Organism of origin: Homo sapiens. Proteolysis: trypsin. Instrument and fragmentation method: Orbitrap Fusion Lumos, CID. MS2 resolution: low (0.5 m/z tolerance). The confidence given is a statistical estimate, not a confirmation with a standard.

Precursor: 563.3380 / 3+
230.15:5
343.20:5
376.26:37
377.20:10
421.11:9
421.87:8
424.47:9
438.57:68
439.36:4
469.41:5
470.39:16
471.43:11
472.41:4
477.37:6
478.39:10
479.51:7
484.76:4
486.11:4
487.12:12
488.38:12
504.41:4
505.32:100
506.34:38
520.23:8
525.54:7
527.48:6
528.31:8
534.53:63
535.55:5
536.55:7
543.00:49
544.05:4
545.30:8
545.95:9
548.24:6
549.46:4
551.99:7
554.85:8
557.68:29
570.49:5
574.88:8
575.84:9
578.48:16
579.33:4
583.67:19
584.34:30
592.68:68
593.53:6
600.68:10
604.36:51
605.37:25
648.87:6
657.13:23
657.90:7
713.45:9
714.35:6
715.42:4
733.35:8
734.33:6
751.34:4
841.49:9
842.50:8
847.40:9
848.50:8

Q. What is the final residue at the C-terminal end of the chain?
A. K (lysine).

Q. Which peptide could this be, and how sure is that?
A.
1. LK[TMT6plex]ELQNEVEK[TMT6plex], high, 99%

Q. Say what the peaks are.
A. y1 (376.26) | y2 (505.32) | y3 (604.36) | y4 (733.35) | y5 (847.40) | y5++ (424.47) | y6++ (488.38) | b4 (713.45) | b5 (841.49) | b6++ (478.39) | b7++ (543.00) | b8++ (592.68) | b9++ (657.13) | parent-H2O+++ (557.68) | y1 isotope (377.20) | y2 isotope (506.34) | y3 isotope (605.37)

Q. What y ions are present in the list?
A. y1, y2, y3, y4, y5 and y6.

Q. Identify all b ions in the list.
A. b4, b5, b6, b7, b8 and b9.

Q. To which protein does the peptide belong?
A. Polyadenylate-binding protein 2 (PABPN1, Q86U42), residues 136 to 145 (shared; other genes: 1).

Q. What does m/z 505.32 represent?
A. m/z: 505.32 | Ion: y2 | Description: the last 2 residues (EK), charge 1+